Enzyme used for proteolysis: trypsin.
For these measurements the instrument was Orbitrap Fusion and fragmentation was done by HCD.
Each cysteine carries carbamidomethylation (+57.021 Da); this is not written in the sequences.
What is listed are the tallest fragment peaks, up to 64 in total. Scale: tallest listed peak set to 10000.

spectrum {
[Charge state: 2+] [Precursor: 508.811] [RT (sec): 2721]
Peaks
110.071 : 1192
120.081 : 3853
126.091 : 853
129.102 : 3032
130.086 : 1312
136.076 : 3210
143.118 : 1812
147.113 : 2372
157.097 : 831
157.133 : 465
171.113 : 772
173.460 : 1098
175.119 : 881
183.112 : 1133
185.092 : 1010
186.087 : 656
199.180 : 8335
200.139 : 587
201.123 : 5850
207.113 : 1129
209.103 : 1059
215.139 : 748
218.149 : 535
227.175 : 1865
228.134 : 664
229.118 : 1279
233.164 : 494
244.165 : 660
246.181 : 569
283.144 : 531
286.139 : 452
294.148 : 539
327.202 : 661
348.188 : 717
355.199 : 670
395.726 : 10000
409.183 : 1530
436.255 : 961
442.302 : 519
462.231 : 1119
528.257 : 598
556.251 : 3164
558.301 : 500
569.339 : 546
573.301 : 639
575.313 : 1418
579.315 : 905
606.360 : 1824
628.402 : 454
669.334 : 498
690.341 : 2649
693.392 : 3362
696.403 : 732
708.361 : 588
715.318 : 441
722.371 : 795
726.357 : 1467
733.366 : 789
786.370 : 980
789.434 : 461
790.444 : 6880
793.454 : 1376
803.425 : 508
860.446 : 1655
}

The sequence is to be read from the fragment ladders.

At charge 2+, a precursor m/z of 508.811 gives a neutral mass of 1015.607 Da.

y ions read from the C-terminal end; the starting point is water plus a proton (19.018):
y1 147.113: +128.095 = K
y2 218.149: +71.036 = A
y4 436.255: +218.106 = tentatively A + F, order unknown
y6 606.360: +170.105 = tentatively A + V, or G + L/I, order unknown
y7 693.392: +87.032 = S
y8 790.444: +97.052 = P
MH+ exceeds the last y ion by 226.17, corresponding to maybe L/I + L/I

Putting the steps together: [gap 226.17]PS[gap 170.105][gap 218.106]AK. This is not a full sequence.

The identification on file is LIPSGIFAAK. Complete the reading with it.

LI accounts for the 226.17 gap (calc. 226.168).
GI accounts for the 170.105 gap (calc. 170.106).
FA accounts for the 218.106 gap (calc. 218.106).
Calculated mass 1015.607 Da; observed 1015.607 Da.

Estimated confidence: secure
Fragment ions: y1 147.113, y2 218.149, y4 436.255, y6 606.360, y7 693.392, y8 790.444, y8++ 395.726, b2 227.175, y1-H2O 129.102, y1-NH3 130.086, y2-H2O 200.139, y2-NH3 201.123, a2 199.180, internal GI-CO 143.118, internal PS-CO 157.097, internal GI 171.113, internal PS 185.092, internal IPSG 355.199, internal PSGIFA 573.301, imm F 120.081